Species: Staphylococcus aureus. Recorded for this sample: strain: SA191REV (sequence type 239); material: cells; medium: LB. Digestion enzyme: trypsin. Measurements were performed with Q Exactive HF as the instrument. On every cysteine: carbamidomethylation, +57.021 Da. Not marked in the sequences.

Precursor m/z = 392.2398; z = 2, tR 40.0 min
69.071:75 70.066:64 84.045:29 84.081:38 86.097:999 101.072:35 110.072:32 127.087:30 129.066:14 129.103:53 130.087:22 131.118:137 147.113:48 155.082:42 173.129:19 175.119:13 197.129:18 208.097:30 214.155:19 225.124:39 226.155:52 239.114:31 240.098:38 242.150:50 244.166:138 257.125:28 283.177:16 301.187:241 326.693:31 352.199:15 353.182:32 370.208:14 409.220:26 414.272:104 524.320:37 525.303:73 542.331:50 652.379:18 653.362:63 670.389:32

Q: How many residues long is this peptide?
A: Its length is 7 residues.

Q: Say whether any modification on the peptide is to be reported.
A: Nope.

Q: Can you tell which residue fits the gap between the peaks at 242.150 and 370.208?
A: For a gap of 128.058, the match is glutamine (Q), with residue mass 128.059.

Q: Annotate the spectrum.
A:
147.113 y1 +K
244.166 y2 +P
301.187 y3 +G
414.272 y4 +L
542.331 y5 +Q
670.389 y6 +Q
242.150 b2 +IQ
370.208 b3 +Q
129.103 y1-H2O
130.087 y1-NH3
226.155 y2-H2O
283.177 y3-H2O
525.303 y5-NH3
653.362 y6-NH3
225.124 b2-NH3
352.199 b3-H2O
353.182 b3-NH3
214.155 a2
127.087 int GP-CO
155.082 int GP
257.125 int QQ
70.066 immonium P
84.045 immonium Q-NH3
84.081 immonium K-NH3
86.097 immonium L/I
101.072 immonium Q

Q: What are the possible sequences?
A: IQQLGPK - firm

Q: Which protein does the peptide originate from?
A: ATP-dependent Clp protease ATP-binding subunit ClpX (clpX, P63789), residues 96 to 102.

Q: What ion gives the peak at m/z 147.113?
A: m/z 147.113 represents y1, namely the last residue (K), charge 1+.